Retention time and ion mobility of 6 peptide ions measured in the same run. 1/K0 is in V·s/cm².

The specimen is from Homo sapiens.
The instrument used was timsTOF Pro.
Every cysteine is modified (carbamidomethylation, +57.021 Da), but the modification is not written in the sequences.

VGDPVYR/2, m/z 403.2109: 24.2 min, 1/K0 0.759
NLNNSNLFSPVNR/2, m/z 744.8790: 51.6 min, 1/K0 0.981
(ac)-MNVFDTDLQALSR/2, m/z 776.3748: 70.6 min, 1/K0 1.064
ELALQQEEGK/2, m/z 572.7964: 30.3 min, 1/K0 0.923
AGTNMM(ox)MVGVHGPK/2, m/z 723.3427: 32.8 min, 1/K0 1.018
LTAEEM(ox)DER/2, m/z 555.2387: 17.0 min, 1/K0 0.891